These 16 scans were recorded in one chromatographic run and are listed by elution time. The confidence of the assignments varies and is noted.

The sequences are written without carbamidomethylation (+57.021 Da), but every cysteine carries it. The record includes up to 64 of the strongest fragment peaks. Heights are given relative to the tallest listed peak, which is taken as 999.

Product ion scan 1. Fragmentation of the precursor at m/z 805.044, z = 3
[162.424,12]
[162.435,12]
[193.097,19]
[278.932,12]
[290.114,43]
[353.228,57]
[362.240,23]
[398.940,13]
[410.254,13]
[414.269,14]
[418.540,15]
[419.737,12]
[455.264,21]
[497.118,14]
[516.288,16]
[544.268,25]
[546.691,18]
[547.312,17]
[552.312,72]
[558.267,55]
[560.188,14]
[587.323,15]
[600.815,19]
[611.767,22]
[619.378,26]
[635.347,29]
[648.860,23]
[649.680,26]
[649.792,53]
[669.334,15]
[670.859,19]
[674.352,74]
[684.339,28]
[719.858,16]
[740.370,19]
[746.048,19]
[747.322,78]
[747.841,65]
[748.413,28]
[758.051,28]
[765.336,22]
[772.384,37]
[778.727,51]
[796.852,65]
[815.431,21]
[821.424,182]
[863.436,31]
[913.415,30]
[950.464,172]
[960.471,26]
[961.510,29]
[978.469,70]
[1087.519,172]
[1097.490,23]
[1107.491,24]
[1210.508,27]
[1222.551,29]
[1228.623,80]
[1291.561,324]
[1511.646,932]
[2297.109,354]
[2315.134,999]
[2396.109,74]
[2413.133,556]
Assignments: {"516.288": "y_5", "587.323": "y_6 +A", "674.352": "y_7 +S", "821.424": "y_8 +F", "950.464": "y_9 +E", "1087.519": "y_10 +H", "544.268": "y_10 2+", "600.815": "y_11 2+ +I", "796.852": "b_13 2+", "353.228": "b_3-H3PO4", "410.254": "b_4-H3PO4", "547.312": "b_5-H3PO4", "558.267": "b_10-H3PO4 2+", "1228.623": "b_11-H3PO4", "978.469": "b_18-H3PO4 2+", "772.384": "precursor-H3PO4 3+"}
Suggested sequence: RLT(+79.97)GHHETSNIHEFSAGVANR
P(correct): 0.80
Runners-up: RLTGHHETS(+79.97)NIHEFSAGVANR, 0.10; RLTGHHET(+79.97)SNIHEFSAGVANR, 0.05
Observed mass: 2412.110 Da

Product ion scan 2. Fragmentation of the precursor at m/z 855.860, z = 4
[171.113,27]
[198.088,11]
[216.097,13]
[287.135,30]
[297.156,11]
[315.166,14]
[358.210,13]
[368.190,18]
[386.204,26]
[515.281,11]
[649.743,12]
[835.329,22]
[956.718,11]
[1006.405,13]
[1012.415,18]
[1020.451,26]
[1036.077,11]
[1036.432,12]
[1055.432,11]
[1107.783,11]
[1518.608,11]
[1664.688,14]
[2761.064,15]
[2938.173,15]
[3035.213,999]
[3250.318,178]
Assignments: {"835.329": "y_7", "1020.451": "y_9 +GK", "1664.688": "y_15", "2938.173": "y_26", "3035.213": "y_27 +P", "1012.415": "y_27 3+", "1036.077": "y_28 3+ +A", "3250.318": "y_30 +SG", "1107.783": "y_31 3+ +A", "171.113": "b_2 +VA", "315.166": "b_4 +SG", "386.204": "b_5 +A", "1036.432": "b_20 2+", "297.156": "b_4-H2O", "368.190": "b_5-H2O", "358.210": "a_5", "198.088": "int. ASG-H2O", "216.097": "int. ASG", "287.135": "int. ASGA"}
Suggested sequence: VASGAPAEDEEQGEKEEGEEEEAGKGDEEEEK
P(correct): 0.90
Modified residues: none
Calculated mass: 3419.4132 Da
Intensity explained: 95%
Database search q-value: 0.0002
Observed mass: 3419.411 Da

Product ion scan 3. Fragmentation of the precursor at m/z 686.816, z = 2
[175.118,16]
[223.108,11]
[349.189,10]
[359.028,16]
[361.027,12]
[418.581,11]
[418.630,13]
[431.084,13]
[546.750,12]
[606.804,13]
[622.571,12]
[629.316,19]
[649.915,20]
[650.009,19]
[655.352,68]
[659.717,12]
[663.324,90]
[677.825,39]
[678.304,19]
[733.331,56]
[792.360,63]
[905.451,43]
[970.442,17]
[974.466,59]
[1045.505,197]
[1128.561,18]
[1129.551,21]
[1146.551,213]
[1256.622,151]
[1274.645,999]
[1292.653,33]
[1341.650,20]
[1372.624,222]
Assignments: {"175.118": "y_1 +R", "663.324": "y_5", "792.360": "y_6 +E", "905.451": "y_7 +L", "974.466": "y_8-H3PO4", "1045.505": "y_9-H3PO4", "1146.551": "y_10-H3PO4", "678.304": "precursor-NH3 2+", "1372.624": "precursor"}
Suggested sequence: KTAS(+79.97)LESSQWR
P(correct): 0.99
Modified residues: phosphorylation on S4
Calculated mass: 1371.6184 Da
Intensity explained: 36%
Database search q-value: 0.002
Observed mass: 1371.617 Da

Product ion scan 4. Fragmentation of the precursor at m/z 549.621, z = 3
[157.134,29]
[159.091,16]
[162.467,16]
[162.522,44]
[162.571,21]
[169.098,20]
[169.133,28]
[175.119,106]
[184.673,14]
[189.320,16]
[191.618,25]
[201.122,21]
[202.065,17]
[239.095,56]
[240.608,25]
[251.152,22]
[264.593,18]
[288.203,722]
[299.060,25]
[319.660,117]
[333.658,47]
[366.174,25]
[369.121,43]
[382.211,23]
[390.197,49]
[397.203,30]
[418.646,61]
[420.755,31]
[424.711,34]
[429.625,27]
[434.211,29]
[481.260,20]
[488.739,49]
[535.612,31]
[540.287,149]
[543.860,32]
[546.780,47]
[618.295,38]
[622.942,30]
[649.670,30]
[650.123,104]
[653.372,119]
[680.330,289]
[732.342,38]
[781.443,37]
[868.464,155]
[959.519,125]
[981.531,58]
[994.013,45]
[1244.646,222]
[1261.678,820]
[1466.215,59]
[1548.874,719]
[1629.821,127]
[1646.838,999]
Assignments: {"175.119": "y_1 +R", "288.203": "y_2 +I", "540.287": "y_4 +HD", "653.372": "y_5 +L", "868.464": "y_7 +SQ", "240.608": "b_3 2+ +RRS(+79.97)", "333.658": "b_5 2+ +SV", "390.197": "b_6 2+ +L", "680.330": "b_11 2+", "382.211": "y_6-H2O 2+", "191.618": "b_3-H3PO4 2+", "424.711": "b_7-H2O 2+", "488.739": "b_8-H2O 2+", "1261.678": "b_11-H3PO4", "1646.838": "precursor", "201.122": "int. LS", "251.152": "int. LH", "366.174": "int. LHD"}
Suggested sequence: RRS(+79.97)SVLSQLHDIR
P(correct): 0.90
Runners-up: RRSS(+79.97)VLSQLHDIR, 0.10
Modified residues: phosphorylation on S3
Calculated mass: 1645.8414 Da
Intensity explained: 60%
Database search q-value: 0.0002
Observed mass: 1645.841 Da

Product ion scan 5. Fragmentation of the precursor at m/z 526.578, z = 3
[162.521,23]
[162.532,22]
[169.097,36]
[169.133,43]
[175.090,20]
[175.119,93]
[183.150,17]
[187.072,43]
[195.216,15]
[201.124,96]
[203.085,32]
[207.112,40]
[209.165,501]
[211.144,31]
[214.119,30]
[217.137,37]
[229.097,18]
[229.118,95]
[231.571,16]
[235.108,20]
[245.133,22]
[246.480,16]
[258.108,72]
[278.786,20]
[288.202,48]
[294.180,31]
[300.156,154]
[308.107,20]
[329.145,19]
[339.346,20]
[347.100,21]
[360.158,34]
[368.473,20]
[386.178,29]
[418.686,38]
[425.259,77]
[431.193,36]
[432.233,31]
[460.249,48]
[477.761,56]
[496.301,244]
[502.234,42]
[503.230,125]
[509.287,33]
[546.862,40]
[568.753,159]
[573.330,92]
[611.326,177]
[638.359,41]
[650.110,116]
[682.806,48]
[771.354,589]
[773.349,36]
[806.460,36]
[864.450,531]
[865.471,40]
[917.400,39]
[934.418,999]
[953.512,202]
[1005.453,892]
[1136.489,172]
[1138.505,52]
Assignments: {"175.119": "y_1 +R", "288.202": "y_2 +I", "425.259": "y_3 +H", "496.301": "y_4 +A", "611.326": "y_5 +D", "771.354": "y_6 +C", "386.178": "y_6 2+", "934.418": "y_7 +Y", "1005.453": "y_8 +A", "503.230": "y_8 2+", "1136.489": "y_9 +M", "568.753": "y_9 2+", "682.806": "y_11 2+ +DL", "214.119": "b_3 +AAA", "329.145": "b_4 +D", "917.400": "y_7-NH3", "175.090": "int. MA-CO", "187.072": "int. AD", "201.124": "int. DL-CO", "203.085": "int. MA", "207.112": "int. AY-CO", "217.137": "int. LM-CO", "229.118": "int. DL", "235.108": "int. AY", "245.133": "int. LM", "258.108": "int. AAD", "300.156": "int. ADL", "347.100": "int. CDA", "360.158": "int. DLM", "431.193": "int. ADLM"}
Suggested sequence: AAADLMAYCDAHIR
P(correct): 0.99
Modified residues: only the fixed ones
Calculated mass: 1576.7126 Da
Intensity explained: 66%
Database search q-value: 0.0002
Observed mass: 1576.712 Da

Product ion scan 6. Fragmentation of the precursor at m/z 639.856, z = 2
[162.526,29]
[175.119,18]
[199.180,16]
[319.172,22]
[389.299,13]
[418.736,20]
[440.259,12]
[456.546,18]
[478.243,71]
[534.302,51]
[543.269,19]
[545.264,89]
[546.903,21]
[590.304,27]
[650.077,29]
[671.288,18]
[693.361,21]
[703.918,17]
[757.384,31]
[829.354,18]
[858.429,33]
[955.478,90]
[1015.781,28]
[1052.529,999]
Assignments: {"175.119": "y_1 +R", "757.384": "y_7", "858.429": "y_8 +T", "955.478": "y_9 +P", "478.243": "y_9 2+", "1052.529": "y_10 +P", "199.180": "a_2"}
Suggested sequence: LLPPTGDELPAR
P(correct): 0.90
Modified residues: none
Calculated mass: 1277.6980 Da
Intensity explained: 74%
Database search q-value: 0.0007
Observed mass: 1277.697 Da

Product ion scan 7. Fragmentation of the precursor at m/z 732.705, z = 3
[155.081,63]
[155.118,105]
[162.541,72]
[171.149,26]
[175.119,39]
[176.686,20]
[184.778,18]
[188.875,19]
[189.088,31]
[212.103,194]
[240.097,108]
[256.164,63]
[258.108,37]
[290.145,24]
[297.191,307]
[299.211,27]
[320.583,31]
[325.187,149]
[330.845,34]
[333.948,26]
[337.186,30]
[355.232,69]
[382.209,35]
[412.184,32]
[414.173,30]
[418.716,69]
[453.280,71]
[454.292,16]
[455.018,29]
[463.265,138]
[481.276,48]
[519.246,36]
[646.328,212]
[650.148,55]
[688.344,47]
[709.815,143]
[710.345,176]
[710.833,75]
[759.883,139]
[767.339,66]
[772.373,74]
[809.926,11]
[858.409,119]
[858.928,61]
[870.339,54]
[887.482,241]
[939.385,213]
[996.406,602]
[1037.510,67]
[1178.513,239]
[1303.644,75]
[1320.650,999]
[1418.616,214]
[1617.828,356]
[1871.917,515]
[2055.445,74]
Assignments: {"175.119": "y_1 +R", "290.145": "y_2 +D", "646.328": "y_5 +PMK", "1418.616": "y_12", "709.815": "y_12 2+", "858.409": "y_15 2+ +VVV", "1871.917": "y_17 +GV", "155.081": "b_2 +GP", "212.103": "b_3 +G", "325.187": "b_4 +L", "382.209": "b_5 +G", "481.276": "b_6 +V", "772.373": "y_7-H3PO4", "519.246": "y_9-H3PO4 2+", "1320.650": "y_12-H3PO4", "887.482": "y_17-H3PO4 2+", "463.265": "b_6-H2O", "297.191": "a_4", "453.280": "a_6", "256.164": "int. GVV", "355.232": "int. GVVV"}
Suggested sequence: GPGLGVVVVPSVHQGS(+79.97)PMKDR
P(correct): 0.99
Modified residues: phosphorylation on S16
Calculated mass: 2195.0922 Da
Intensity explained: 55%
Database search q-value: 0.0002
Observed mass: 2195.093 Da

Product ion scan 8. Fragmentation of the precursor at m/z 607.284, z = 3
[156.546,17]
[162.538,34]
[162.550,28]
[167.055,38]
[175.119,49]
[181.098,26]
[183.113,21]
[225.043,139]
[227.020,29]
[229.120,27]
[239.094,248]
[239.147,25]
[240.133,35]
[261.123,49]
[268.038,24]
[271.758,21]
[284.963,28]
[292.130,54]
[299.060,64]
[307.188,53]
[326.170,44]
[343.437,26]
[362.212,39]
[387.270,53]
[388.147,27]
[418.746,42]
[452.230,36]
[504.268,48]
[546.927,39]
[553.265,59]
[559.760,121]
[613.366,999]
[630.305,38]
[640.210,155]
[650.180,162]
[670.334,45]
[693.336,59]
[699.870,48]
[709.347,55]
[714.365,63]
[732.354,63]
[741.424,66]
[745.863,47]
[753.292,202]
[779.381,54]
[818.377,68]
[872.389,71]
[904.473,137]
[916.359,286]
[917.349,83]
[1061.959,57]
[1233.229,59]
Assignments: {"175.119": "y_1 +R", "387.270": "y_3 +VL", "613.366": "y_5 +PE", "307.188": "y_5 2+", "741.424": "y_6 +Q", "904.473": "y_7 +Y", "640.210": "b_5", "753.292": "b_6 +L", "916.359": "b_7 +Y", "362.212": "y_6-H2O 2+", "818.377": "b_7-H3PO4", "229.120": "int. DL", "292.130": "int. YQ", "326.170": "int. PEV"}
Suggested sequence: SRS(+79.97)NDLYYQPEVLR
P(correct): 0.55
Runners-up: S(+79.97)RSNDLYYQPEVLR, 0.45
Observed mass: 1818.830 Da

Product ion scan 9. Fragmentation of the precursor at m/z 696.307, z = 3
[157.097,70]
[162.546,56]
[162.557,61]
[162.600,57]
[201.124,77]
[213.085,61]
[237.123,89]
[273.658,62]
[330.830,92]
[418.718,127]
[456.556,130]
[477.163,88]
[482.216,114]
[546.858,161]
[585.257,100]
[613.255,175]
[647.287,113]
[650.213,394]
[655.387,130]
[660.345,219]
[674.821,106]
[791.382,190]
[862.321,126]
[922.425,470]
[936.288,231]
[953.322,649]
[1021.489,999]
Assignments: {"273.658": "y_4 2+", "660.345": "y_5 +N", "791.382": "y_6 +M", "922.425": "y_7 +M", "1021.489": "y_8 +V", "953.322": "b_8", "936.288": "b_8-NH3", "157.097": "a_2", "482.216": "int. MNHV"}
Suggested sequence: SPSCYDNEIVMMNHVYK
P(correct): 0.90
Modified residues: only the fixed ones
Calculated mass: 2085.8958 Da
Intensity explained: 58%
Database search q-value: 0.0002
Observed mass: 2085.899 Da

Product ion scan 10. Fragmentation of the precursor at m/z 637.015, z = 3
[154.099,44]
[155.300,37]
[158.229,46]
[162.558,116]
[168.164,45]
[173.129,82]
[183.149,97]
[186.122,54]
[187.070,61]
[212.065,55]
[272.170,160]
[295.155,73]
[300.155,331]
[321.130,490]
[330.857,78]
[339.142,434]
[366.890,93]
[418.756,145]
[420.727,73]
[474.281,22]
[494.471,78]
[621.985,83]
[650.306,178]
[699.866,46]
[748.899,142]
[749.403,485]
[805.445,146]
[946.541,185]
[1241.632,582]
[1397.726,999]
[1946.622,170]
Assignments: {"272.170": "y_2 +PR", "1241.632": "y_11", "1397.726": "y_13 +GV", "748.899": "y_14 2+ +V", "805.445": "y_15 2+ +L", "187.070": "b_2 +DA", "300.155": "b_3 +L"}
Suggested sequence: DALLVGVPAASNPFREPR
P(correct): 0.90
Modified residues: none
Calculated mass: 1908.0217 Da
Intensity explained: 43%
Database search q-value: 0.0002
Observed mass: 1908.023 Da

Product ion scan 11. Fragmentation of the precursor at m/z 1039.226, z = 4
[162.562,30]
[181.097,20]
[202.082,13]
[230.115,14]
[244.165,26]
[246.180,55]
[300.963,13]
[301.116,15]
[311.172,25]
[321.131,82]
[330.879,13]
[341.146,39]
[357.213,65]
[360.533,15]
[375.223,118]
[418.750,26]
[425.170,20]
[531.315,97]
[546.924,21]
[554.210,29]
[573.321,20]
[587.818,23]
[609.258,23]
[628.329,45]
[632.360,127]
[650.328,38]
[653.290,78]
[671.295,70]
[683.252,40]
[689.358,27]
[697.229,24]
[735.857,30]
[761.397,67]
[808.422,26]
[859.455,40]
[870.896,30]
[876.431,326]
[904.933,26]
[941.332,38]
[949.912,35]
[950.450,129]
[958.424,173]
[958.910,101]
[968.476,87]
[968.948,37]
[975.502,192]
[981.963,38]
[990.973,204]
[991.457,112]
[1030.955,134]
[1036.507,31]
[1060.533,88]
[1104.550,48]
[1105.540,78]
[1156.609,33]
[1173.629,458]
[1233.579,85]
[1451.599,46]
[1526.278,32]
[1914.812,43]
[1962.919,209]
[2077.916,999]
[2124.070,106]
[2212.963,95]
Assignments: {"246.180": "y_2 +VK", "375.223": "y_3 +E", "531.315": "y_5 +GV", "632.360": "y_6 +T", "761.397": "y_7 +E", "876.431": "y_8 +D", "975.502": "y_9 +V", "1104.550": "y_10 +E", "1233.579": "y_11 +E", "689.358": "b_6", "859.455": "b_8 +AV", "1060.533": "b_10 +SN", "1173.629": "b_11 +I", "357.213": "y_3-H2O", "958.424": "y_17-H3PO4 2+", "2212.963": "y_20-H3PO4", "1156.609": "b_11-NH3", "2124.070": "b_20-NH3", "202.082": "int. SN", "341.146": "int. PEN", "671.295": "int. PENTQT"}
Suggested sequence: FKVQGEAVSNIPENTQTPTVPEES(+79.97)EEEEVDETGVEVK
P(correct): 0.65
Runners-up: FKVQGEAVSNIPENTQT(+79.97)PTVPEESEEEEVDETGVEVK, 0.10; FKVQGEAVSNIPENTQTPT(+79.97)VPEESEEEEVDETGVEVK, 0.05; something else, 0.20
Observed mass: 4152.875 Da

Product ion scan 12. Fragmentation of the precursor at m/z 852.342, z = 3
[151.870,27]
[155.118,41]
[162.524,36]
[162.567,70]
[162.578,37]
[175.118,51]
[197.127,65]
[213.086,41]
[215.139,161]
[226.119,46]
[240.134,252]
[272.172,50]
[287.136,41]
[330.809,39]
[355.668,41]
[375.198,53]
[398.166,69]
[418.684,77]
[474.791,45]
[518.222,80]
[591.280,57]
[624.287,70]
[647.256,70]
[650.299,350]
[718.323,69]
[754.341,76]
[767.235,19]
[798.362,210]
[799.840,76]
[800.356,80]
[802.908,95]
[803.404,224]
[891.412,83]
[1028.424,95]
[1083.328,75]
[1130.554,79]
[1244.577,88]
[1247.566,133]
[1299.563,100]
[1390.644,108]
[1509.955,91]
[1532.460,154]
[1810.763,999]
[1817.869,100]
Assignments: {"175.118": "y_1 +R", "272.172": "y_2 +P", "891.412": "y_7", "1247.566": "y_11", "624.287": "y_11 2+", "718.323": "y_13 2+ +GM", "799.840": "y_14 2+ +Y", "1810.763": "y_16 +PD", "240.134": "b_3-H3PO4", "518.222": "b_5-H3PO4", "213.086": "int. PD", "226.119": "int. GPA"}
Suggested sequence: S(+79.97)LGYDEPDYGMGPAMHYSTMPR
P(correct): 0.90
Modified residues: phosphorylation on S1
Calculated mass: 2554.0004 Da
Intensity explained: 40%
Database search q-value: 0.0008
Observed mass: 2554.004 Da

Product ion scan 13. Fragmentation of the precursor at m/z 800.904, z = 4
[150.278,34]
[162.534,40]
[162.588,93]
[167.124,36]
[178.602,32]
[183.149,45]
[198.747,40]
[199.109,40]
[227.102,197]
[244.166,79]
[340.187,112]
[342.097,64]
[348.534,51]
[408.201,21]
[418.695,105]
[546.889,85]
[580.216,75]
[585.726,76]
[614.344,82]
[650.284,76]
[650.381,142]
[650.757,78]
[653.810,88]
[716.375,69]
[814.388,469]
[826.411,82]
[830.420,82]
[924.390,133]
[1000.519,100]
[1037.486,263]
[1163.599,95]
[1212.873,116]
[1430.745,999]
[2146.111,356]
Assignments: {"244.166": "y_2 +PK", "1000.519": "y_9", "1163.599": "y_10 +Y", "1430.745": "y_13 +PLG", "830.420": "y_15 2+ +TQ", "2146.111": "y_19", "614.344": "b_5-H3PO4", "924.390": "b_7-H2O", "1037.486": "b_8-H2O", "199.109": "int. PE-CO", "227.102": "int. PE", "340.187": "int. LPE"}
Suggested sequence: RQFS(+79.97)IETLPELFTQPLGYGQSPHLHPK
P(correct): 0.90
Modified residues: phosphorylation on S4
Calculated mass: 3199.5856 Da
Intensity explained: 57%
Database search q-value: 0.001
Observed mass: 3199.587 Da

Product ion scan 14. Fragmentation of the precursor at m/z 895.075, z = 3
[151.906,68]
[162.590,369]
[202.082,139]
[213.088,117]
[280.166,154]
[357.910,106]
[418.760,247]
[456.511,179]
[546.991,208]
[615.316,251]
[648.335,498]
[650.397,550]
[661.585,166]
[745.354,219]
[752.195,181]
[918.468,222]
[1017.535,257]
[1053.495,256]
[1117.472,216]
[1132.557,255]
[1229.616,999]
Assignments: {"648.335": "y_5", "918.468": "y_8 +NGV", "1017.535": "y_9 +V", "1132.557": "y_10 +D", "1229.616": "y_11 +P", "615.316": "y_11 2+", "202.082": "b_2 +SN", "213.088": "int. PD"}
Suggested sequence: SNT(+79.97)PVMVDGKDVMPDVNGVLEQMK
P(correct): 0.85
Runners-up: something else, 0.15
Modified residues: phosphorylation on T3
Calculated mass: 2682.2104 Da
Intensity explained: 48%
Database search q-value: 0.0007
Observed mass: 2682.203 Da

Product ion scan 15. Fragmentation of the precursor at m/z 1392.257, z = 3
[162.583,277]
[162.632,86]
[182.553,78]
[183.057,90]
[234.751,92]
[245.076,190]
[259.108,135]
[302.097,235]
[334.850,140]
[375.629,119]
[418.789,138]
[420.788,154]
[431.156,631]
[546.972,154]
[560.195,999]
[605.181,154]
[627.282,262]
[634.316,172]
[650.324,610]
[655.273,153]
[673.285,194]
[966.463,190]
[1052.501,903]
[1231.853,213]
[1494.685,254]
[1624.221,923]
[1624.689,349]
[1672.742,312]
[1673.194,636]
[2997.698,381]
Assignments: {"634.316": "y_7", "1052.501": "y_11", "1494.685": "y_15", "259.108": "b_2 +(-17.03)-QF", "431.156": "b_4 +GD", "560.195": "b_5 +E", "673.285": "b_6 +I", "655.273": "b_6-H2O", "302.097": "int. GDE", "627.282": "int. PVMDSP"}
Suggested sequence: (-17.03)-QFGDEIGTPASTGFEYSSFKDEHS(+79.97)PVMDSPFSSSGGQAK
P(correct): 0.25
Runners-up: (-17.03)-QFGDEIGT(+79.97)PASTGFEYSSFKDEHSPVMDSPFSSSGGQAK, 0.10; (-17.03)-QFGDEIGTPASTGFEYSS(+79.97)FKDEHSPVMDSPFSSSGGQAK, 0.05; (-17.03)-QFGDEIGTPASTGFEYS(+79.97)SFKDEHSPVMDSPFSSSGGQAK, 0.05; something else, 0.55
Observed mass: 4173.749 Da

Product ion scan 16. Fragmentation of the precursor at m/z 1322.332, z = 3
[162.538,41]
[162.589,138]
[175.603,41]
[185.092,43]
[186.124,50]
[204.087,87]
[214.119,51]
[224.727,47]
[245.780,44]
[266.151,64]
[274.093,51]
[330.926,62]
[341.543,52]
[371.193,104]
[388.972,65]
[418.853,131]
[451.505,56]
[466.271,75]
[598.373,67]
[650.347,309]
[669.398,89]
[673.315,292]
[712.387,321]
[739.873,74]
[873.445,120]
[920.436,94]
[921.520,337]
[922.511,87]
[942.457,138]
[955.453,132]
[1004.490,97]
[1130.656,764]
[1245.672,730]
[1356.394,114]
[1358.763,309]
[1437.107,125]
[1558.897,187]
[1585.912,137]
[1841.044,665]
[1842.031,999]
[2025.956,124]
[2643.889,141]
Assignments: {"1130.656": "y_10", "1245.672": "y_11 +D", "1358.763": "y_12 +L", "1558.897": "y_14 +SL", "1842.031": "y_17 +PSV", "921.520": "y_17 2+", "673.315": "b_6", "942.457": "b_9-H3PO4", "920.436": "b_18-H3PO4 2+", "2025.956": "b_20-H3PO4", "185.092": "int. PS", "186.124": "int. VN-CO", "214.119": "int. VN", "371.193": "int. SVPS"}
Suggested sequence: KQDSDVSLS(+79.97)PSDQSAVNVSVPSVSLLDPIVQQFAVTK
P(correct): 0.70
Runners-up: KQDSDVSLSPSDQS(+79.97)AVNVSVPSVSLLDPIVQQFAVTK, 0.10; KQDSDVSLSPS(+79.97)DQSAVNVSVPSVSLLDPIVQQFAVTK, 0.05; something else, 0.15
Observed mass: 3963.974 Da

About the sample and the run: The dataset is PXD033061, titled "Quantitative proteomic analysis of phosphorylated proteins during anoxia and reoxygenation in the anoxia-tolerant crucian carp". Taxon: Carassius carassius. Conditions of this sample: material: brain; extract: phosphopeptides (TiO2 enrichment). Digestion of the proteins employed trypsin. Data were collected on Q Exactive.